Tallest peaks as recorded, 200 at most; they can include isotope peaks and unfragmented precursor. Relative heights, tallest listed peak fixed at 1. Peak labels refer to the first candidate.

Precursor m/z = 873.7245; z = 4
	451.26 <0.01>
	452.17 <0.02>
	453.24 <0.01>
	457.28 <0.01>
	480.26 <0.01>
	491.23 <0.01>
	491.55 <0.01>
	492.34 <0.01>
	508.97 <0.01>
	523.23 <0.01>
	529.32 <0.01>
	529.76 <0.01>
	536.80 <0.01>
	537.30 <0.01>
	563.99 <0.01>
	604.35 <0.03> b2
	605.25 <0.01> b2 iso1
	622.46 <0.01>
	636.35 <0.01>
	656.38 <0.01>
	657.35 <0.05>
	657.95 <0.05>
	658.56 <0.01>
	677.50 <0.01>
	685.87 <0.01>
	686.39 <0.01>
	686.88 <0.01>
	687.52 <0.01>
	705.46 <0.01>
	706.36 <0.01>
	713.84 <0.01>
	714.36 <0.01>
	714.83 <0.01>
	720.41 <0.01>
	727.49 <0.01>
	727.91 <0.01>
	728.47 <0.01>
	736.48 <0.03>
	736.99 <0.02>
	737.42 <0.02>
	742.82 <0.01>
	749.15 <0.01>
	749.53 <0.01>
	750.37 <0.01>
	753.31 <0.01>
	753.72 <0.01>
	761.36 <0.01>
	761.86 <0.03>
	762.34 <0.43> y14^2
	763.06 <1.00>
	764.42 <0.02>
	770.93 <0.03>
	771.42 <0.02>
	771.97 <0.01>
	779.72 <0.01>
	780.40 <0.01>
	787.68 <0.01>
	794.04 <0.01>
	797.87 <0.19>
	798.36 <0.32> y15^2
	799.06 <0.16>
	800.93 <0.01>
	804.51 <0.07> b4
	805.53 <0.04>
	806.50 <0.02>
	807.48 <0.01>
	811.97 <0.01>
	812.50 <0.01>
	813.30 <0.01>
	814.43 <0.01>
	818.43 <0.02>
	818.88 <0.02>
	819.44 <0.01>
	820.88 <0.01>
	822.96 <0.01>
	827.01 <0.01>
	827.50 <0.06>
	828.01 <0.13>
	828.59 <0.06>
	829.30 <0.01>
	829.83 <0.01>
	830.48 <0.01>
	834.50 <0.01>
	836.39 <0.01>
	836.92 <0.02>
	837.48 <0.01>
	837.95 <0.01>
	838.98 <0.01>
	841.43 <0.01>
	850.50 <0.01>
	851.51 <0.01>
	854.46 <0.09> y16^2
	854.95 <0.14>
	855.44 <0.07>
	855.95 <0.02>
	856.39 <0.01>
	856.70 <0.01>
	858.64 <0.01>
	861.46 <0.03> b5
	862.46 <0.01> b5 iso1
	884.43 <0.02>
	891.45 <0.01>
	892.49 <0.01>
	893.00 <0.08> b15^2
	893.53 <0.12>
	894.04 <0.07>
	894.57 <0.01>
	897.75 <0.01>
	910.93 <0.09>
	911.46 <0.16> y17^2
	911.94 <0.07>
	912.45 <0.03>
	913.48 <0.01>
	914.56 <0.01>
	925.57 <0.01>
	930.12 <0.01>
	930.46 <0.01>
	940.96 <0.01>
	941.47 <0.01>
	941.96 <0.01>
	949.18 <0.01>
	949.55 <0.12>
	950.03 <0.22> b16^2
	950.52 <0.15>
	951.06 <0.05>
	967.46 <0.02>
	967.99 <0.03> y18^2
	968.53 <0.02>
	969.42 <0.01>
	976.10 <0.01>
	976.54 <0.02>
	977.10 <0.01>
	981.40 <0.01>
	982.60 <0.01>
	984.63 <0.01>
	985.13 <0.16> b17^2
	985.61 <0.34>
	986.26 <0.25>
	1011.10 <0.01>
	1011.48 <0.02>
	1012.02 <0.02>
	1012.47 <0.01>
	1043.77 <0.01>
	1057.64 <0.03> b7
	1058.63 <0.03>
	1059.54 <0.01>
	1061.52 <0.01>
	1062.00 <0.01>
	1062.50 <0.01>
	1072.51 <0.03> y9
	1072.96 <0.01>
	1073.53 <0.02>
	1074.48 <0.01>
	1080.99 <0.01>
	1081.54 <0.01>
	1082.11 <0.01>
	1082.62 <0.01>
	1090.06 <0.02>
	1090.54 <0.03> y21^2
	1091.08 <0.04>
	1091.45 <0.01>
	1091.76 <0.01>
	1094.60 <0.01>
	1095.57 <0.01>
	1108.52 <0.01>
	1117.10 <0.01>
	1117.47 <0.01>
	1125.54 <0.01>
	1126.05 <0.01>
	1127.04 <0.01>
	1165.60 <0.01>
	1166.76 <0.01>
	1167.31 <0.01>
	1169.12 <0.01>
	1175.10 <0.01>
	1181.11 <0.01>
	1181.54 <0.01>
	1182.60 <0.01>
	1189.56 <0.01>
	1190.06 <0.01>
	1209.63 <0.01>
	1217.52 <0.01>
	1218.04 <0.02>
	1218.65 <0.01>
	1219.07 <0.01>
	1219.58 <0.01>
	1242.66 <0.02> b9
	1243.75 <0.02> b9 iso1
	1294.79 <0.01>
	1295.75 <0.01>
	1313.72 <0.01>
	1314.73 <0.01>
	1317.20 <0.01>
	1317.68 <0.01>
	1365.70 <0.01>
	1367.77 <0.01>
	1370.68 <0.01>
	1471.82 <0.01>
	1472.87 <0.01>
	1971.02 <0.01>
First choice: (tmtpro)-WITVGPVGQAGTSILLAPPAADPGITEDERR [0.99]
Modified residues: a TMTpro tag on the N-terminus; Theoretical neutral mass: 3490.8745 Da; Precursor error: -1.6 ppm; Backbone bonds with an ion: 12 of 30; Source protein: Putative lyase (KY5_7978, A0A291QN96); Location: 41-71; Species: Streptomyces formicae; Residues the ladder does not order: W1-I2, T3-V4, P6-V7, G8-Q9, G11-S13, P18-D22, P23-R31

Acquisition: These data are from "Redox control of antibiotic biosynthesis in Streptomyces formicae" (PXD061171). Organism(s): Streptomyces formicae. Experimental condition: material: whole-cell biomass; medium: SFM agar; time: 5 days growth. Digestion enzyme: trypsin. The mass spectrometer used was Orbitrap Eclipse, with CID as the fragmentation method. Fragments were measured at unit resolution, so match them within 0.5 m/z.